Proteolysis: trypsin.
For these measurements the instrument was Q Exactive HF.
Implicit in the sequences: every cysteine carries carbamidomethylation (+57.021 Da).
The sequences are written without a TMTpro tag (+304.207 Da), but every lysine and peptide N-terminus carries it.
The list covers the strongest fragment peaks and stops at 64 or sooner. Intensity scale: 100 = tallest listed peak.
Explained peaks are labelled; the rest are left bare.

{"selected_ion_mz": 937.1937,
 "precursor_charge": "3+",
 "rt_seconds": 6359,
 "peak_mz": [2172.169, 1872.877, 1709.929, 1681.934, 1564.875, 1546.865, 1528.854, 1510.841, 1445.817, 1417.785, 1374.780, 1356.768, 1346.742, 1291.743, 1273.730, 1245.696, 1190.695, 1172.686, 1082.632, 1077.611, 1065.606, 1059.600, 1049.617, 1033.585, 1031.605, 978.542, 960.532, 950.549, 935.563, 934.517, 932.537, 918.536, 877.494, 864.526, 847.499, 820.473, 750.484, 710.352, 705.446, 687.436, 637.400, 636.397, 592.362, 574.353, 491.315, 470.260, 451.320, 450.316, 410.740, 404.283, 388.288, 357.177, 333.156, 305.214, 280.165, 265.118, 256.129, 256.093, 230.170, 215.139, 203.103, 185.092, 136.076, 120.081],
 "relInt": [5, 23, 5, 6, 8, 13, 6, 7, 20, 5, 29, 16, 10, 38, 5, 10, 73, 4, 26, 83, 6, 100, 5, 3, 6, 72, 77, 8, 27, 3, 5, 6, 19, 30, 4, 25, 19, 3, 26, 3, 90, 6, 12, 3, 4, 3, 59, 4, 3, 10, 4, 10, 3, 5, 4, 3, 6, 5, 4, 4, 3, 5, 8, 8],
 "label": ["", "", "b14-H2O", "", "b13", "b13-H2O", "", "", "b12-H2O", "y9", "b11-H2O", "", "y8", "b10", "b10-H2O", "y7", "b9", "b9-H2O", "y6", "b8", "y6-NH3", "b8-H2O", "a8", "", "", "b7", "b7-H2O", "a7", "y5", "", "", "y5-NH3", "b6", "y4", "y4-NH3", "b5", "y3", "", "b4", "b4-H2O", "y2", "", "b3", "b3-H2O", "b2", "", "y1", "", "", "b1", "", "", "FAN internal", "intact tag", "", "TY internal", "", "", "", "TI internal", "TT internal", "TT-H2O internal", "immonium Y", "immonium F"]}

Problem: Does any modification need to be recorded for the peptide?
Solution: Negative.

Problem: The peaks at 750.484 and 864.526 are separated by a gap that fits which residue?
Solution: That is a gap of 114.042, so it matches asparagine (N) (residue mass 114.043).

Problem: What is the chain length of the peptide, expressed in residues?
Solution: 20 residues long.

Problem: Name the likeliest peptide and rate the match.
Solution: VSTIDGTVITTATYFANLWK, firm, 99%

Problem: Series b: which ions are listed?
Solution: b1, b2, b3, b4, b5, b6, b7, b8, b9, b10 and b13.

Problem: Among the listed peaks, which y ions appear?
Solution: y1, y2, y3, y4, y5, y6, y7, y8 and y9.